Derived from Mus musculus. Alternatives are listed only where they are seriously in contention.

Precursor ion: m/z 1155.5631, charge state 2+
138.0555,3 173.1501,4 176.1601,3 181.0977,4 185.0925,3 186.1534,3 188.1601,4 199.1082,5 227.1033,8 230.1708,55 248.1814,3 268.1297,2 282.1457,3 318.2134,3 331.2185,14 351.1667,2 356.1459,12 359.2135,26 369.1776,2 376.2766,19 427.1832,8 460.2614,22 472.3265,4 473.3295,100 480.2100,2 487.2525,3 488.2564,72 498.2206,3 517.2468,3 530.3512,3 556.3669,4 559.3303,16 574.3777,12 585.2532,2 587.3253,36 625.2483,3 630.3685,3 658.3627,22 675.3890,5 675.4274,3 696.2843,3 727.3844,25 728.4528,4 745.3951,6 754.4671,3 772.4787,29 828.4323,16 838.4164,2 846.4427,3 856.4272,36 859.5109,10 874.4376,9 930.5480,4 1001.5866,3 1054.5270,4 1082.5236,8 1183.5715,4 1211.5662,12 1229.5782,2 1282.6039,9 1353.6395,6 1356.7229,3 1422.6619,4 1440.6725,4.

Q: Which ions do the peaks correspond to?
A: 376.2766 y1 | 473.3295 y2 | 574.3777 y3 | 675.4274 y4 | 772.4787 y5 | 859.5109 y6 | 930.5480 y7 | 1001.5866 y8 | 1356.7229 y11 | 359.2135 b1 | 488.2564 b2 | 587.3253 b3 | 658.3627 b4 | 556.3669 y3-H2O | 754.4671 y5-H2O | 727.3844 b5-H3PO4 | 856.4272 b6-H3PO4 | 1082.5236 b8-H3PO4 | 1211.5662 b9-H3PO4 | 1282.6039 b10-H3PO4 | 1353.6395 b11-H3PO4 | 1440.6725 b12-H3PO4 | 331.2185 a1 | 460.2614 a2 | 559.3303 a3 | 630.3685 a4 | 181.0977 internal PT-H2O | 185.0925 internal SP | 199.1082 internal PT | 227.1033 internal EP | 356.1459 internal EPE | 427.1832 internal PEEA | 498.2206 internal PEEAA | 585.2532 internal PEEAAS | 230.1708 intact tag

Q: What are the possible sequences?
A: [+229.1629]-EEVAS[+79.9663]EPEEAASPTTPK[+229.1629] (prob. 0.99)

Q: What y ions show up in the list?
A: y1, y2, y3, y4, y5, y6, y7, y8 and y11.

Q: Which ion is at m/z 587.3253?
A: It is b3 at m/z 587.3253: the first 3 residues (EEV), charge 1+.

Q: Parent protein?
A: Nucleolar protein 56 (Nop56, Q9D6Z1), residues 532 to 548.

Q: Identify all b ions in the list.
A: b1, b2, b3 and b4.